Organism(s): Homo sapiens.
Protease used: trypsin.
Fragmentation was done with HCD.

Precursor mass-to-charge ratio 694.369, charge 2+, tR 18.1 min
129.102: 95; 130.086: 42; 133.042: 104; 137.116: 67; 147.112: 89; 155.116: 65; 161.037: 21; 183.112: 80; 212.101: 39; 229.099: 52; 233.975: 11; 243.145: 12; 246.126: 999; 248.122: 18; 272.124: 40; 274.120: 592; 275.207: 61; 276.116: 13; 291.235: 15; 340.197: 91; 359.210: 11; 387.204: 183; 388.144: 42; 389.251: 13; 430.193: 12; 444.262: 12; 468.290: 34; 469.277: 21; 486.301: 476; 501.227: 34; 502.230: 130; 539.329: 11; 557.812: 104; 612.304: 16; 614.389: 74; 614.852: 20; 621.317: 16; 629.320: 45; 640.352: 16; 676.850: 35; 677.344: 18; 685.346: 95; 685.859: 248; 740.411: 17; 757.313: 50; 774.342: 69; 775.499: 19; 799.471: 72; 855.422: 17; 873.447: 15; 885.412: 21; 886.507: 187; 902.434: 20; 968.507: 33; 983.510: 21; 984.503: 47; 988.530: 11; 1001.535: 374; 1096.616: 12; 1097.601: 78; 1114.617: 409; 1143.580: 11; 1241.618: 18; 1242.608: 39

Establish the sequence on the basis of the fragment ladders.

Charge 2+ and m/z 694.369 put the neutral mass of the precursor at 1386.723 Da.

y ladder from the C-terminus, baseline water + proton = 19.018:
y1 147.112: +128.094 = K
y2 275.207: +128.095 = K
y3 389.251: +114.044 = N
y4 486.301: +97.050 = P
y5 614.389: +128.088 = K
y7 799.471: +185.082 = a gap consistent with A + N, or G + Q
y8 886.507: +87.036 = S
y9 1001.535: +115.028 = D
y10 1114.617: +113.082 = L/I
From the last y ion to the whole peptide (MH+): 273.11 = a gap consistent with C(+57.02) + L/I, or S + W

b series, read from the N-terminus, beginning at a proton (1.007):
b2 274.120: +273.113 = a gap consistent with C(+57.02) + L/I, or S + W
b3 387.204: +113.084 = L/I
b4 502.230: +115.026 = D
b? 774.342: +272.112 = unidentified residues
b? 902.434: +128.092 = K
b? 1241.618: +339.184 = unidentified residues
Final b -> MH+ less water: 128.10 = K

What the steps support is [273.113 Da]LDS[185.082 Da]KPNKK; they leave the rest open. Any L could be I.

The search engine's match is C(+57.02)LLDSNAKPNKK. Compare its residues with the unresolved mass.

273.113: C(+57.02)L, 273.115 by calculation
185.082: NA, 185.080 by calculation
Whole peptide: calculated 1386.729 Da, measured 1386.723.

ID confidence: 0.99
Explained peaks:
147.112 y1 +K
275.207 y2 +K
389.251 y3 +N
486.301 y4 +P
614.389 y5 +K
799.471 y7 +NA
886.507 y8 +S
1001.535 y9 +D
1114.617 y10 +L
557.812 y10++
274.120 b2 +C(+57.02)L
387.204 b3 +L
502.230 b4 +D
774.342 b7 +SNA
902.434 b8 +K
1241.618 b11 +PNK
621.317 b11++
129.102 y1-H2O
130.086 y1-NH3
468.290 y4-H2O
469.277 y4-NH3
984.503 y9-NH3
757.313 b7-NH3
885.412 b8-NH3
133.042 a1
246.126 a2
359.210 a3
685.859 prec-NH3++
212.101 int. PN
243.145 int. NK
340.197 int. KPN
388.144 int. DSNA
430.193 int. LDSN